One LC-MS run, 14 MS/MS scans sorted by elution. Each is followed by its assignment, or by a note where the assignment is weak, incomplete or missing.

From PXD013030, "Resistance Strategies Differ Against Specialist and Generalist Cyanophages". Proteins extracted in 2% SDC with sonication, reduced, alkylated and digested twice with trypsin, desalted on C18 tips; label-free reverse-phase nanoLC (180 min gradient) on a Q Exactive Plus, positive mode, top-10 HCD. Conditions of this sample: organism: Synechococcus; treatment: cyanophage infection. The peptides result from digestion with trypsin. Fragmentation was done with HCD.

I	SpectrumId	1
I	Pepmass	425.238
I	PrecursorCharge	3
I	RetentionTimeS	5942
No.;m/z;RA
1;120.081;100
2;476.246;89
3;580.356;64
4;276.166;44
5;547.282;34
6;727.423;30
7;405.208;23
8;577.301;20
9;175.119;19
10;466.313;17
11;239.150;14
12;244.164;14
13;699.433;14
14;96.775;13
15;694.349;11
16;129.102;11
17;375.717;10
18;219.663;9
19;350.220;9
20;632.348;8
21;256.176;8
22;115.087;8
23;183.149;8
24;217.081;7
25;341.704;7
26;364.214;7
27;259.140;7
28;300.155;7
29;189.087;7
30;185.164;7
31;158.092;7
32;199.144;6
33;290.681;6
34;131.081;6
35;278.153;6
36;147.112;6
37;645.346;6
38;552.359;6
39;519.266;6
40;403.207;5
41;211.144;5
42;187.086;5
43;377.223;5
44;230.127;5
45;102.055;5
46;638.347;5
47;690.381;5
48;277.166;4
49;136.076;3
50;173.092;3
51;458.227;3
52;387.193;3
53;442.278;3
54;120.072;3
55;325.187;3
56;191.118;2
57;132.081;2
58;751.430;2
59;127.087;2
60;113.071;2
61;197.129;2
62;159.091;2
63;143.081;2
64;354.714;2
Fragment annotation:
175.119 → y1
276.166 → y2
405.208 → y3
476.246 → y4
547.282 → y5
694.349 → y6
256.176 → b2
466.313 → b4
580.356 → b5
290.681 → b5^2
727.423 → b6
364.214 → b6^2
158.092 → y1-NH3
259.140 → y2-NH3
387.193 → y3-H2O
239.150 → b2-NH3
552.359 → a5
115.087 → internal-AA-CO
143.081 → internal-AA
183.149 → internal-PI-CO
211.144 → internal-PI
325.187 → internal-PIN
102.055 → immonium E
Assignment: VRPINFAAETR
Confidence: 99%
Modifications: none
Precursor neutral mass: 1272.692 Da

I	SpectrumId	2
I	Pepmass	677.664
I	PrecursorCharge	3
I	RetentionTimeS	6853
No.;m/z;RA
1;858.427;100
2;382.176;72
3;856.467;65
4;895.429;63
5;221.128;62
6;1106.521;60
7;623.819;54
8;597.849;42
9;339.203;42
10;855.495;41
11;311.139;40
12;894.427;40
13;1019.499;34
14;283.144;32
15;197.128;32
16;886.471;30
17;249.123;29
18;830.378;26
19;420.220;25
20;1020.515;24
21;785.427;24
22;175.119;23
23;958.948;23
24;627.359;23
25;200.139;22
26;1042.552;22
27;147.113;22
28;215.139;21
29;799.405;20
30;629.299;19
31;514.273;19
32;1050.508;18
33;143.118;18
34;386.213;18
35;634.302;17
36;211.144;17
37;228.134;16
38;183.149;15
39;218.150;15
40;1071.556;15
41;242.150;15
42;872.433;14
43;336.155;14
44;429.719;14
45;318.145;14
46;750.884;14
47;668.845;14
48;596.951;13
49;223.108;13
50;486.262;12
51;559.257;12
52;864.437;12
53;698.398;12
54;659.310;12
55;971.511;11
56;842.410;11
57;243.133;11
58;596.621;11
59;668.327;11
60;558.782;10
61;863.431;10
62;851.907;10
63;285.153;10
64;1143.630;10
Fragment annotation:
147.113 → y1
218.150 → y2
634.302 → y6
830.378 → y14^2
894.427 → y15^2
596.621 → y15^3
958.948 → y16^2
243.133 → b2
858.427 → b7
429.719 → b7^2
200.139 → y2-H2O
285.153 → b5-H2O^2
215.139 → a2
596.951 → y15^3 iso1
Assignment: IEKDTDRDYFLSAEEAK selected as M+1
Confidence: 99%
Modifications: none
Precursor neutral mass: 2029.970 Da (M+1 peak)

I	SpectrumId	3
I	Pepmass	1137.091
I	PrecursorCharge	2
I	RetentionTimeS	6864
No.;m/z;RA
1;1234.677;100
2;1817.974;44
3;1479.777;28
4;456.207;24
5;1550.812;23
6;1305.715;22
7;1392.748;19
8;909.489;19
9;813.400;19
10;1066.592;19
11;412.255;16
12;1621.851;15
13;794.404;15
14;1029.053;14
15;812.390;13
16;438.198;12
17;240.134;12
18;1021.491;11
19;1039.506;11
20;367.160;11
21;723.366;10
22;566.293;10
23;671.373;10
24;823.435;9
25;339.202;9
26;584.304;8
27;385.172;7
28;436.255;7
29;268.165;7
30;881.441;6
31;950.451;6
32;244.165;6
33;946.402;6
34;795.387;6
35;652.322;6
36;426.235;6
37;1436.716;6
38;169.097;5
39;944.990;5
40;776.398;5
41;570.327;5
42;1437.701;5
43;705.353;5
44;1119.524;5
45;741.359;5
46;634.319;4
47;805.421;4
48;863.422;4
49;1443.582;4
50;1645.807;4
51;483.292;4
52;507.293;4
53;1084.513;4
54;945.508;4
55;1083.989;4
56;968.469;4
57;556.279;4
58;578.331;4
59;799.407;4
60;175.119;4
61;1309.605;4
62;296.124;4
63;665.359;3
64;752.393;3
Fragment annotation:
244.165 → y2
412.255 → y4
483.292 → y5
570.327 → y6
671.373 → y7
1066.592 → y11
1234.677 → y13
1305.715 → y14
1392.748 → y15
1479.777 → y16
1550.812 → y17
1621.851 → y18
1817.974 → y20
909.489 → y20^2
1029.053 → y23^2
385.172 → b4
456.207 → b5
723.366 → b8
794.404 → b9
881.441 → b10
968.469 → b11
1039.506 → b12
296.124 → b3-H2O
367.160 → b4-H2O
438.198 → b5-H2O
634.319 → b7-H2O
705.353 → b8-H2O
776.398 → b9-H2O
863.422 → b10-H2O
950.451 → b11-H2O
1021.491 → b12-H2O
169.097 → internal-PA
240.134 → internal-PAA
268.165 → internal-APV
339.202 → internal-AAPV
426.235 → internal-PVAAS
436.255 → internal-PAAPV
507.293 → internal-PAAPVA
584.304 → internal-PQAVTS
Assignment: ESPAAPVAASSAPAPQAVTSAPAPK
Confidence: 99%
Modifications: none
Precursor neutral mass: 2272.167 Da

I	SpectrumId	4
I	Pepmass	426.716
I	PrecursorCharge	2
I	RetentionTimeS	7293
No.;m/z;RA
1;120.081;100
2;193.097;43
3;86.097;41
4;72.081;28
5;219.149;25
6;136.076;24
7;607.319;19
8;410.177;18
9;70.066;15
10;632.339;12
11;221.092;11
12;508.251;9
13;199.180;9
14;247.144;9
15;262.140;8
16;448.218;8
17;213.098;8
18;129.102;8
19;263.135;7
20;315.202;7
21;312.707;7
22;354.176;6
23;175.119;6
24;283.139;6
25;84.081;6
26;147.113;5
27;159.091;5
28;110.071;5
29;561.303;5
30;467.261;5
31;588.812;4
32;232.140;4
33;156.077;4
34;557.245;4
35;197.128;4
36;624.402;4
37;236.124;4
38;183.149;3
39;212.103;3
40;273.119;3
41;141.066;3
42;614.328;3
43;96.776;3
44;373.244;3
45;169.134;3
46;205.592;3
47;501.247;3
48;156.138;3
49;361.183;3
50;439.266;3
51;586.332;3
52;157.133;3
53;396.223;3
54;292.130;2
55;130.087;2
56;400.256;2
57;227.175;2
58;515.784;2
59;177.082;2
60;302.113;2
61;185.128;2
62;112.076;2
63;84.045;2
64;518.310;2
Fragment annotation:
147.113 → y1
262.140 → y2
448.218 → y3
561.303 → y4
632.339 → y5
221.092 → b2
292.130 → b3
129.102 → y1-H2O
130.087 → y1-NH3
614.328 → y5-H2O
193.097 → a2
84.081 → immonium K-NH3
86.097 → immonium L/I
136.076 → immonium Y
159.091 → immonium W
Assignment: GYALWDK
Confidence: 65%
Precursor neutral mass: 851.417 Da

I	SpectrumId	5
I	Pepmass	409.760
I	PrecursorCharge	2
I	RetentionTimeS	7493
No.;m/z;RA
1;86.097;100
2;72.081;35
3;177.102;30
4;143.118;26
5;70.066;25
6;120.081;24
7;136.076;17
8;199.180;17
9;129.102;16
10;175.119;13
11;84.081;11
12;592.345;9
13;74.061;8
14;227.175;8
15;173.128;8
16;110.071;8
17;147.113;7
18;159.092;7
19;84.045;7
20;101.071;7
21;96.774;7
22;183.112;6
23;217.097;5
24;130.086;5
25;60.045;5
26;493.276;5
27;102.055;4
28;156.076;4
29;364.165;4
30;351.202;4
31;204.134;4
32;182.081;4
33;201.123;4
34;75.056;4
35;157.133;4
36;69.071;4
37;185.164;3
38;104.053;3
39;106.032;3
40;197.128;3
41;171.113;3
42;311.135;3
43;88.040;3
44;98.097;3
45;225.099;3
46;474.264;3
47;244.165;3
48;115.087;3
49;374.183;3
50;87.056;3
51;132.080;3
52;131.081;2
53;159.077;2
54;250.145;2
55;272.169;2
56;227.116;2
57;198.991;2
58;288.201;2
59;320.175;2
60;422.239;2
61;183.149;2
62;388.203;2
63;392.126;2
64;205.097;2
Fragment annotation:
147.113 → y1
204.134 → y2
351.202 → y3
422.239 → y4
493.276 → y5
592.345 → y6
227.175 → b2
129.102 → y1-H2O
130.086 → y1-NH3
199.180 → a2
143.118 → internal-VA-CO
171.113 → internal-VA
177.102 → internal-FG-CO
205.097 → internal-FG
72.081 → immonium V
84.081 → immonium K-NH3
86.097 → immonium L/I
120.081 → immonium F
Assignment: ILVAAFGK
Confidence: 90%
Modifications: none
Precursor neutral mass: 817.505 Da

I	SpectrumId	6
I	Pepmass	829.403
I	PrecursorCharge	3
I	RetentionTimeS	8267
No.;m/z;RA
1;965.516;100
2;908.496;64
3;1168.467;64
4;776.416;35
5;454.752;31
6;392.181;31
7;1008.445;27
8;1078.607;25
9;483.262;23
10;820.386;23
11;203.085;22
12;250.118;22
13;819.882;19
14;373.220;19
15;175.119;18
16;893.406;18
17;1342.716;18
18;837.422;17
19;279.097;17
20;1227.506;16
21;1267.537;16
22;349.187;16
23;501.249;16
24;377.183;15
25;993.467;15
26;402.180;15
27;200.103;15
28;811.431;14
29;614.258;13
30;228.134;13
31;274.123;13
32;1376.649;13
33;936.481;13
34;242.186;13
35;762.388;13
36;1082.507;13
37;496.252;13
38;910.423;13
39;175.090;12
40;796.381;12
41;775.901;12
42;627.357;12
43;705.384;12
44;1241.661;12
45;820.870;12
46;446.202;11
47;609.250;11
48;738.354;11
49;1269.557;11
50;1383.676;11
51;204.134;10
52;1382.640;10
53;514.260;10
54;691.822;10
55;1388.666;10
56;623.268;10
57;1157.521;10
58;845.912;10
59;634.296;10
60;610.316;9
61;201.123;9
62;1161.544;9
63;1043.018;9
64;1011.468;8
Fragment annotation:
204.134 → y1
908.496 → y9
454.752 → y9^2
965.516 → y10
483.262 → y10^2
1078.607 → y11
1241.661 → y12
1342.716 → y13
993.467 → y19^2
203.085 → b2
274.123 → b3
402.180 → b4
501.249 → b5
1227.506 → b12-H2O
175.090 → a2
Assignment: MAAQVDDGPC[+57.0215]VTYIGPGGSGHLVK[+57.0215]
Confidence: 25%
Other possibilities: MAAQVDDGPC[+57.0215]VTYIGPGGSGH[+57.0215]LVK [10%]
The doubt is over which residue is modified.
Precursor neutral mass: 2485.187 Da

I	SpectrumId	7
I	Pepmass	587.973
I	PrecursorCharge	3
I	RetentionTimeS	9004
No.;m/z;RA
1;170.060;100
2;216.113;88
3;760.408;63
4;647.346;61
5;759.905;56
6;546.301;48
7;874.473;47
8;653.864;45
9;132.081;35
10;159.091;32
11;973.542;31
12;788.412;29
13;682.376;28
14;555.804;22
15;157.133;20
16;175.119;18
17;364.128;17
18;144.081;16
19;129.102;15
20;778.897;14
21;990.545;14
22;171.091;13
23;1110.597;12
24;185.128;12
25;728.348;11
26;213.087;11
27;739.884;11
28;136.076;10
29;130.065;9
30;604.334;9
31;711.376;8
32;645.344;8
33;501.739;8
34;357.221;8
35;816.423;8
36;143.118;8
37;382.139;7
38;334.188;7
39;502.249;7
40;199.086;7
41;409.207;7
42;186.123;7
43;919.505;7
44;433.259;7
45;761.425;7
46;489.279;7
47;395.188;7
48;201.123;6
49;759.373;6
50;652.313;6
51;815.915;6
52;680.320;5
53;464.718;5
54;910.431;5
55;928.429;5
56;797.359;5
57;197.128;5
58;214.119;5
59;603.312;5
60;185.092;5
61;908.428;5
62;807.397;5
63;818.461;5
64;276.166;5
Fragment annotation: nothing assigned
Assignment: none found
Precursor neutral mass: 1760.897 Da

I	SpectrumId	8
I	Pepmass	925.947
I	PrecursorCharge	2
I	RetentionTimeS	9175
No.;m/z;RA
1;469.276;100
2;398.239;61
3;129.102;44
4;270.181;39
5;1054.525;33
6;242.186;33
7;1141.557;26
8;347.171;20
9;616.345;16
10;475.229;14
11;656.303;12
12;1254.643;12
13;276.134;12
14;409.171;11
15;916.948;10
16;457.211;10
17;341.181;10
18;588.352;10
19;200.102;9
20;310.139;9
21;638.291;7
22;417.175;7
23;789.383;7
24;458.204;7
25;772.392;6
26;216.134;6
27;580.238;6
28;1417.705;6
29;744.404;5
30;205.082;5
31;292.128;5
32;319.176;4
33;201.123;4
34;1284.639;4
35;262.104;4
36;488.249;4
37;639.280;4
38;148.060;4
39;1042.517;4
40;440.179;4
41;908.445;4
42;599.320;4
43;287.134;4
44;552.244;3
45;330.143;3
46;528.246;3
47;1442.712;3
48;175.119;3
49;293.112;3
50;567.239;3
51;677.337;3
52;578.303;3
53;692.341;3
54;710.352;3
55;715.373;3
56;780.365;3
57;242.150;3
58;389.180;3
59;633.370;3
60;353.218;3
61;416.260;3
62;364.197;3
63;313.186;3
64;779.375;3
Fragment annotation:
148.060 → y1
205.082 → y2
262.104 → y3
409.171 → y4
567.239 → y6
1042.517 → b10
578.303 → b11^2
1284.639 → b12
1442.712 → b14
677.337 → b13-H2O^2
201.123 → a2
Assignment: DLSKPSTQANLESAFGGE
Confidence: 80%
Precursor neutral mass: 1849.879 Da

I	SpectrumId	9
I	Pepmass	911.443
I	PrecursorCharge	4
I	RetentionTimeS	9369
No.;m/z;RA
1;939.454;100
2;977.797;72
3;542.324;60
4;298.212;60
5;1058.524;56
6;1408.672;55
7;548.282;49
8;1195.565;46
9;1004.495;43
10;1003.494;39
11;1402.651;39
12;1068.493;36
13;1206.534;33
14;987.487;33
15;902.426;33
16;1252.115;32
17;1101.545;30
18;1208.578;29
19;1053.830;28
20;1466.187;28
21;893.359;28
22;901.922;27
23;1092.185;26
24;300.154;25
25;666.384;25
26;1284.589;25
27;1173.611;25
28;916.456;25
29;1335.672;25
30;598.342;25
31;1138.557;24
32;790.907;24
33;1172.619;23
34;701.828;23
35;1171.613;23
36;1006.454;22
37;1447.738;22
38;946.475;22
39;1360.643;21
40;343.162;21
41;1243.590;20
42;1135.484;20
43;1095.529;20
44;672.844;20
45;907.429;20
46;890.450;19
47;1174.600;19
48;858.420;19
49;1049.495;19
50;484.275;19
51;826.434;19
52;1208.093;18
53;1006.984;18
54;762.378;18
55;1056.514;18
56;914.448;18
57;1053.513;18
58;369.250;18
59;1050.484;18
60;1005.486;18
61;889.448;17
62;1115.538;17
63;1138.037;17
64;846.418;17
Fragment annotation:
846.418 → y16^2
1138.557 → y21^2
1360.643 → y25^2
907.429 → y25^3
1053.830 → y30^3
1092.185 → y31^3
298.212 → b3
369.250 → b4
484.275 → b5
826.434 → b9
1243.590 → y23-H2O^2
Assignment: LALADGGIDPSEIDYVNAHGTSTPANDK[+58.0055]NETSAIK
Confidence: 30%
Precursor neutral mass: 3641.743 Da

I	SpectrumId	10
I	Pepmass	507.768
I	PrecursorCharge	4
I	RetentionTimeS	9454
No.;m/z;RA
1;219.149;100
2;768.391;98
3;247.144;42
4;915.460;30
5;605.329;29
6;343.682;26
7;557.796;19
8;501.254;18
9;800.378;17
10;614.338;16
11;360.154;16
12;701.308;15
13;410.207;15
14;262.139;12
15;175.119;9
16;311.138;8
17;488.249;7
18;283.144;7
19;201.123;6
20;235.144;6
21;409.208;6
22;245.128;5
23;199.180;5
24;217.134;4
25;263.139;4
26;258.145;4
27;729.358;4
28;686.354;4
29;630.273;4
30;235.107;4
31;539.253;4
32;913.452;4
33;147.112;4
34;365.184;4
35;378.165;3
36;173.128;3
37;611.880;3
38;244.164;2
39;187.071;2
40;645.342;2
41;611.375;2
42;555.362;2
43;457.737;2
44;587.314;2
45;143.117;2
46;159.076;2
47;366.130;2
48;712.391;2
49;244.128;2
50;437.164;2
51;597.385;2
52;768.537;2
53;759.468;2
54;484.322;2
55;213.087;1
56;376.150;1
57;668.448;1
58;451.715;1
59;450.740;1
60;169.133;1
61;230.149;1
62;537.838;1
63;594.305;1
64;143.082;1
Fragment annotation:
175.119 → y1
686.354 → y5
343.682 → y5^2
457.737 → y7^2
501.254 → y8^2
557.796 → y9^2
614.338 → y10^2
630.273 → b6
701.308 → b7
800.378 → b8
Assignment: KGDEAEAVILSIDPERER selected as M+1
Confidence: 90%
Modifications: none
Precursor neutral mass: 2027.043 Da (M+1 peak)

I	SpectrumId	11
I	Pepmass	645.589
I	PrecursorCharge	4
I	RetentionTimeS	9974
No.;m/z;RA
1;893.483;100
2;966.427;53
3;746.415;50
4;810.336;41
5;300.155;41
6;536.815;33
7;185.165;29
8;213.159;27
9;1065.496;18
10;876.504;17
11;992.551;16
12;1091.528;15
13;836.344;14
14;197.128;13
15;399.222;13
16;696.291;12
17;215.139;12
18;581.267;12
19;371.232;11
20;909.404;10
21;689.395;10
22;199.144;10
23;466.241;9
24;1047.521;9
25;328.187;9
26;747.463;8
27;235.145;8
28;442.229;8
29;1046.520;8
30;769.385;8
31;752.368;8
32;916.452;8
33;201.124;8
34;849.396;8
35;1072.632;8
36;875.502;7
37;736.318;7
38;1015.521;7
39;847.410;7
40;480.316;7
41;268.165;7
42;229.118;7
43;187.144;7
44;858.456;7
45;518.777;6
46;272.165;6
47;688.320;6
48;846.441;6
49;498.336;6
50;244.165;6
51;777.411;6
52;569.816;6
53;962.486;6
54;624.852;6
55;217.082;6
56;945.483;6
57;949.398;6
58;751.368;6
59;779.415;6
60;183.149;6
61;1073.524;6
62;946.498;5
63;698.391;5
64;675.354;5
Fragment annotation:
466.241 → y3
581.267 → y4
696.291 → y5
810.336 → y6
909.404 → y7
966.427 → y8
1065.496 → y9
751.368 → y22^3
213.159 → b2
949.398 → y8-NH3
480.316 → b5-H2O
624.852 → b14-H2O^2
698.391 → b15-H2O^2
875.502 → b19-H2O^2
185.165 → a2
Assignment: VILTAPGKGDGVGTFVVGVNDDQYR selected as M+2
Confidence: 90%
Modifications: none
Precursor neutral mass: 2578.327 Da (M+2 peak)

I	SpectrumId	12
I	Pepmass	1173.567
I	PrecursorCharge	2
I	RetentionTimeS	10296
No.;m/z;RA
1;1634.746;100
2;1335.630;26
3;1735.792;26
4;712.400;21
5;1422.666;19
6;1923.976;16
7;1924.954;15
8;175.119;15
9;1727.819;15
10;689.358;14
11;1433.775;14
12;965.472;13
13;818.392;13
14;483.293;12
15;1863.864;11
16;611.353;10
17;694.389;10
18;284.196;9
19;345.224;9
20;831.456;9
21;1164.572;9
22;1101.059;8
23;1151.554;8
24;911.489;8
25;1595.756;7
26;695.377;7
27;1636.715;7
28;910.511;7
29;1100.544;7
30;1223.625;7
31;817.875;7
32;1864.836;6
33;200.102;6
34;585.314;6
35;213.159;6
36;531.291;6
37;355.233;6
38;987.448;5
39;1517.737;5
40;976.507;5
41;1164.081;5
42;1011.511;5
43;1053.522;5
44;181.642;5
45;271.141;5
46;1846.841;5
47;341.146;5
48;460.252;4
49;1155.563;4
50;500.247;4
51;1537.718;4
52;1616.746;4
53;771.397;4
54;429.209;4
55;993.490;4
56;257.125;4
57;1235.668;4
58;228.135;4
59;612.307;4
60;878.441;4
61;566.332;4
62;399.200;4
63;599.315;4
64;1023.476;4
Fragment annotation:
175.119 → y1
345.224 → y3
460.252 → y4
531.291 → y5
689.358 → y7
818.392 → y8
965.472 → y9
1151.554 → y10
1335.630 → y12
1422.666 → y13
1634.746 → y15
817.875 → y15^2
1735.792 → y16
1863.864 → y17
213.159 → b2
284.196 → b3
355.233 → b4
483.293 → b5
611.353 → b6
712.400 → b7
1011.511 → b10
1616.746 → y15-H2O
1846.841 → y17-NH3
987.448 → y18-H2O^2
1023.476 → y19-NH3^2
694.389 → b7-H2O
695.377 → b7-NH3
993.490 → b10-H2O
1164.572 → prec-H2O^2
200.102 → internal-AQ
257.125 → internal-QQ
271.141 → internal-AAQ
399.200 → internal-AAQQ
429.209 → internal-AQQT
Assignment: VLAAQQTPDSPSWFEGTADAVR
Confidence: 99%
Modifications: none
Precursor neutral mass: 2345.119 Da

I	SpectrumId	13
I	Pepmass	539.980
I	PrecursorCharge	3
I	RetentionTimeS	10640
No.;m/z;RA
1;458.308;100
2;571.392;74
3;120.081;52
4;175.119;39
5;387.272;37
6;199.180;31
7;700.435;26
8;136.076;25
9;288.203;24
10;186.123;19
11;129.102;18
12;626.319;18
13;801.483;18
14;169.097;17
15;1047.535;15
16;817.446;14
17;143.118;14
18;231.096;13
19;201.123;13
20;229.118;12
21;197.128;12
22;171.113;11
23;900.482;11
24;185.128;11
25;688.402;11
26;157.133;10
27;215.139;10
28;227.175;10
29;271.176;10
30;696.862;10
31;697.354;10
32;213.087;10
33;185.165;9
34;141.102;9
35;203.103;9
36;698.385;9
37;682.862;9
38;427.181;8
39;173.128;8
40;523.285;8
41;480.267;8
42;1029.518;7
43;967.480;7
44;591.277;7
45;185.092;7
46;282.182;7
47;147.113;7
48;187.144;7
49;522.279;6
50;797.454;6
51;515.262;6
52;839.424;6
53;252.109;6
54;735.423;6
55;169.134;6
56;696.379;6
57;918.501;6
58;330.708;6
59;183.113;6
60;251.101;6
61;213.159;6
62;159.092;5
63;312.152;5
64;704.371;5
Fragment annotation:
175.119 → y1
288.203 → y2
387.272 → y3
458.308 → y4
571.392 → y5
700.435 → y6
801.483 → y7
696.379 → y11^2
227.175 → b2
688.402 → b5
817.446 → b6
918.501 → b7
1047.535 → b8
900.482 → b7-H2O
1029.518 → b8-H2O
515.262 → b8-H2O^2
199.180 → a2
143.118 → internal-AV-CO
157.133 → internal-LA-CO
171.113 → internal-AV
185.128 → internal-LA
185.165 → internal-VI-CO
203.103 → internal-ET-CO
213.087 → internal-ET-H2O
213.159 → internal-VI
231.096 → internal-ET
591.277 → internal-K[+57.0215]EFE
120.081 → immonium F
Assignment: LIK[+57.0215]EFETELAVIR
Confidence: 35%
Other possibilities: LIKE[+57.0215]FETELAVIR [15%]; LIKEFE[+57.0215]TELAVIR [5%]
The doubt is over which residue is modified.
Precursor neutral mass: 1616.918 Da

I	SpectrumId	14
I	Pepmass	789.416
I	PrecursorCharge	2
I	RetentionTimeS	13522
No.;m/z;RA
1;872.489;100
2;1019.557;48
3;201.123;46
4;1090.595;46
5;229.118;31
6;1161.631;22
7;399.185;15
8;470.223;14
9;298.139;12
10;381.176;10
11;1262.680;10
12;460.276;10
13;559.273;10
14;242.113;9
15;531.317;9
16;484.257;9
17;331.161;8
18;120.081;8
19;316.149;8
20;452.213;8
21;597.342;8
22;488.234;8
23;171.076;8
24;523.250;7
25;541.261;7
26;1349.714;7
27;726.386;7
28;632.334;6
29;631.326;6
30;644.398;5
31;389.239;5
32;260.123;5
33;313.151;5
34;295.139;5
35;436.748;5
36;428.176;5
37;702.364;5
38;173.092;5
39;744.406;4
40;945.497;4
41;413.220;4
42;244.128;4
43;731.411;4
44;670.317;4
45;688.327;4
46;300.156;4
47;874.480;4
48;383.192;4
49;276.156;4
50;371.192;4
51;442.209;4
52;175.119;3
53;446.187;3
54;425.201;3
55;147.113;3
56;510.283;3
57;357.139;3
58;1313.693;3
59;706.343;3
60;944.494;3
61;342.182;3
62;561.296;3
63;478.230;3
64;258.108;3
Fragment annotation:
147.113 → y1
276.156 → y2
389.239 → y3
460.276 → y4
531.317 → y5
644.398 → y6
872.489 → y8
436.748 → y8^2
1019.557 → y9
510.283 → y9^2
1090.595 → y10
1161.631 → y11
1262.680 → y12
1349.714 → y13
229.118 → b2
316.149 → b3
488.234 → b5
559.273 → b6
706.343 → b7
298.139 → b3-H2O
399.185 → b4-H2O
470.223 → b5-H2O
541.261 → b6-H2O
688.327 → b7-H2O
201.123 → a2
173.092 → internal-TA
242.113 → internal-STA-H2O
244.128 → internal-TAA
260.123 → internal-STA
331.161 → internal-STAA
342.182 → internal-PML
413.220 → internal-PMLA
484.257 → internal-PMLAA
597.342 → internal-PMLAAL
120.081 → immonium F
Assignment: DLSTAAFPMLAALEK
Confidence: 99%
Modifications: none
Precursor neutral mass: 1576.817 Da